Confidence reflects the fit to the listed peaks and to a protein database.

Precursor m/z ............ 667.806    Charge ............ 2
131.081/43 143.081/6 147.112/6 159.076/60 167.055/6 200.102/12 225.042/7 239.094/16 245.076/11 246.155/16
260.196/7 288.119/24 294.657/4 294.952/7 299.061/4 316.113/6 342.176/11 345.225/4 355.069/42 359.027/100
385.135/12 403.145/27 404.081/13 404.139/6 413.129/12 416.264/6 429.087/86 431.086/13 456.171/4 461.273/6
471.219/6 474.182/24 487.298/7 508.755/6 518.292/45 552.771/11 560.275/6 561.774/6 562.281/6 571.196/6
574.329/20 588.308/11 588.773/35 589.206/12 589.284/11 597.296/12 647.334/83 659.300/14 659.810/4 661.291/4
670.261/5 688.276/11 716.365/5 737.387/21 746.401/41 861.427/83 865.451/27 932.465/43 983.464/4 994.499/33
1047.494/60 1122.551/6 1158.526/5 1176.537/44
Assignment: SAQ[Deamidated]DADVEGNSLK (high, 99%)
Mods: deamidation on Q3
Share of listed intensity explained: 54%
Bonds covered: 10 of 12
Organism: Homo sapiens
Residues the ladder does not order: S1-A2, N10-S11
What each peak is: 131.081 [a2] | 147.112 [y1] | 159.076 [b2] | 245.076 [internal Q[Deamidated]D] | 260.196 [y2] | 288.119 [b3] | 316.113 [internal AQ[Deamidated]D] | 385.135 [b4-H2O] | 403.145 [b4] | 456.171 [b5-H2O] | 461.273 [y4] | 474.182 [b5] | 518.292 [y5] | 571.196 [b6-H2O] | 588.773 [y11++] | 589.206 [b6] | 647.334 [y6] | 670.261 [b7-H2O] | 688.276 [b7] | 746.401 [y7] | 861.427 [y8] | 932.465 [y9] | 1047.494 [y10] | 1158.526 [y11-H2O] | 1176.537 [y11]

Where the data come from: Sampled organism(s): Homo sapiens. Spectra were acquired by HCD fragmentation.